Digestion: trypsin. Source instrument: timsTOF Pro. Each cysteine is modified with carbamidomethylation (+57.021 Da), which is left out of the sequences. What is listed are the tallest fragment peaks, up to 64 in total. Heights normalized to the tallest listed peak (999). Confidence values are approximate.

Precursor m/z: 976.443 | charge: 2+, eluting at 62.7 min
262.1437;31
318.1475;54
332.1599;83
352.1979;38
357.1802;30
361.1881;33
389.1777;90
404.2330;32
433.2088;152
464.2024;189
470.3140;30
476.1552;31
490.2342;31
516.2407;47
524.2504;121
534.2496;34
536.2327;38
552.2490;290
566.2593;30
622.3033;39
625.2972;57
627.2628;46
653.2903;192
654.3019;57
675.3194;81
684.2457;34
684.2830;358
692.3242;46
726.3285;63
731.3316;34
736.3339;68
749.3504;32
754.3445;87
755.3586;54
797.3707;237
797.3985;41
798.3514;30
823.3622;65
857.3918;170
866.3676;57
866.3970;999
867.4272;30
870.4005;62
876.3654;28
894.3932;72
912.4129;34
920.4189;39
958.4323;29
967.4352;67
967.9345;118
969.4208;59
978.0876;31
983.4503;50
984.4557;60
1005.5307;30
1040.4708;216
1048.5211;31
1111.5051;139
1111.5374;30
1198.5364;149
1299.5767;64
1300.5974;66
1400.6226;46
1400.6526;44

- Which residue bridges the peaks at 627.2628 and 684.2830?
  The difference is 57.0202, which corresponds to glycine (G), residue mass 57.0215.

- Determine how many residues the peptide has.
  The peptide has 18 residues.

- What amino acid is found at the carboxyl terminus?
  That is lysine (K).

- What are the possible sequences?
  1) GYPAYTTSAGWLGYSDDK (prob. 0.99)

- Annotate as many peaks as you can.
  y2+: 262.1437
b3+: 318.1475
internal YPA: 332.1599
a4+: 361.1881
b4+: 389.1777
internal PAYT: 433.2088
y4+: 464.2024
a5+: 524.2504
b5+: 552.2490
a6+: 625.2972
y5+: 627.2628
b6+: 653.2903
y6+: 684.2830
b7-H2O+: 736.3339
b7+: 754.3445
y7+: 797.3707
b8-H2O+: 823.3622
y16-H2O++: 857.3918
y16++: 866.3970
b9-H2O+: 894.3932
b9+: 912.4129
precursor-H2O++: 967.4352
precursor-NH3++: 967.9345
b10+: 969.4208
y8+: 983.4503
y8+ isotope: 984.4557
y9+: 1040.4708
y10+: 1111.5051
y11+: 1198.5364
y12+: 1299.5767
y13+: 1400.6226

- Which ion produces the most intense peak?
  m/z 866.3970 represents y16++, namely the last 16 residues (PAYTTSAGWLGYSDDK), charge 2+.

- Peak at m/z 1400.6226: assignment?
  Peak at m/z 1400.6226, assigned y13+: the last 13 residues (TTSAGWLGYSDDK), charge 1+.

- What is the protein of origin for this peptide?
  Mitochondrial enolase superfamily member 1 (EDS130_LOCUS29822, A0A815CMF6, Adineta ricciae), residues 190 to 207; the same sequence is also encoded elsewhere (other genes: 8).